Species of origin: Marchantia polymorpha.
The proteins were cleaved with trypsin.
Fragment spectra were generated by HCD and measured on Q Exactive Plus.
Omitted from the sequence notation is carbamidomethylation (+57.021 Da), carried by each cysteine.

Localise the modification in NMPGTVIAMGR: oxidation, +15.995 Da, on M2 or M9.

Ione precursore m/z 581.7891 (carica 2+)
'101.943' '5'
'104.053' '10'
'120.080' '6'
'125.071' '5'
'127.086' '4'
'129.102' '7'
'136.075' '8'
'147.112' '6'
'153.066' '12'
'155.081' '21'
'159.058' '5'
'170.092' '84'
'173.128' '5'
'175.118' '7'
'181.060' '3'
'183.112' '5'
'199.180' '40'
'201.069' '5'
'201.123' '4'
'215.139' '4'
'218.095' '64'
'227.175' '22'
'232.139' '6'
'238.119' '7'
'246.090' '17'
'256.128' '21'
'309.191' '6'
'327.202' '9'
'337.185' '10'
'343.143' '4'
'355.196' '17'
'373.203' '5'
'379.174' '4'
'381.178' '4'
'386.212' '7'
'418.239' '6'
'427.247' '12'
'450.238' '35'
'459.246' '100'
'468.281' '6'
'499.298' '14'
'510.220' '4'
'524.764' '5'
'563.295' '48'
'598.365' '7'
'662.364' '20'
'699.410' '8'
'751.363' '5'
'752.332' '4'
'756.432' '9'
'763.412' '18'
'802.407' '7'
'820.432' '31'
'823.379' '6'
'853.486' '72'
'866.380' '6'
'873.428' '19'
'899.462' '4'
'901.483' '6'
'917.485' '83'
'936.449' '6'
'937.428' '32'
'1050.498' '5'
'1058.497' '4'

The modification is located at M9, i.e. NMPGTVIAM[Oxidation]GR. Take y9++ at 459.246, y5 at 563.295 and y9 at 917.485: this evidence fits M9 and not M2.

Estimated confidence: firm
Fragment assignments: 104.05 -> imm(M), 127.09 -> internal PG-CO, 155.08 -> internal PG, 173.13 -> internal TV-CO, 175.12 -> y1, 183.11 -> internal TV-H2O, 201.12 -> internal TV, 218.10 -> a2, 232.14 -> y2, 238.12 -> internal PGT-H2O, 246.09 -> b2, 256.13 -> internal PGT, 343.14 -> b3, 355.20 -> internal PGTV, 373.20 -> y7-H2O++, 379.17 -> y3, 386.21 -> y4-CH4SO, 427.25 -> y9-CH4SO++, 450.24 -> y9-H2O++, 459.25 -> y9++, 468.28 -> internal PGTVI, 499.30 -> y5-CH4SO, 524.76 -> y10++, 563.30 -> y5, 598.37 -> y6-CH4SO, 662.36 -> y6, 699.41 -> y7-CH4SO, 756.43 -> y8-CH4SO, 763.41 -> y7, 820.43 -> y8, 853.49 -> y9-CH4SO, 917.49 -> y9